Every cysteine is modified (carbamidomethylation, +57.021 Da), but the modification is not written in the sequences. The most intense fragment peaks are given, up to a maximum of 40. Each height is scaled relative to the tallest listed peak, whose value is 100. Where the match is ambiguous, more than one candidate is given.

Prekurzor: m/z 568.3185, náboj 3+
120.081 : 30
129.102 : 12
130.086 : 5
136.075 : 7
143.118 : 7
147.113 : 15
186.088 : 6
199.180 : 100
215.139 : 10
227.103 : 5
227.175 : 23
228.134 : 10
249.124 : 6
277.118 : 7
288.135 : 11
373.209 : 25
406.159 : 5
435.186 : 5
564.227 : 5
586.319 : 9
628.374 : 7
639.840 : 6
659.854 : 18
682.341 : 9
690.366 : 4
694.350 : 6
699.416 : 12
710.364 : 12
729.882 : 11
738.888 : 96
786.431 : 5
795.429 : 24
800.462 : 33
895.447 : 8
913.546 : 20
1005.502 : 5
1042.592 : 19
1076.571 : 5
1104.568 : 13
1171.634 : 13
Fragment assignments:
147.113 y1
373.209 y3
628.374 y5
699.416 y6
800.462 y7
913.546 y8
1042.592 y9
1171.634 y10
586.319 y10^2
659.854 y11^2
738.888 y13^2
795.429 y14^2
227.175 b2
129.102 y1-H2O
130.086 y1-NH3
729.882 y13-H2O^2
786.431 y14-H2O^2
199.180 a2
215.139 int IT
227.103 int PE
249.124 int TF
277.118 int FE
406.159 int FEE
435.186 int GTFE
120.081 immonium F
Ranking:
* IIGTFEEITARVPEK (0.99)
Modifications: none
Chemical formula: C77H127N19O24
Explained intensity: 82%
Bonds covered: 11 of 14
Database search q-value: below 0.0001
Taxon: Bacteroides intestinalis
Measured neutral mass: 1701.934 Da

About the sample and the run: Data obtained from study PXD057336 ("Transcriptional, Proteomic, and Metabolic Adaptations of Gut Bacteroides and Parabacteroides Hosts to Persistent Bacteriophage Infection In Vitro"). The proteins were cleaved with trypsin. Instrument: Orbitrap Exploris 480; fragmentation: HCD.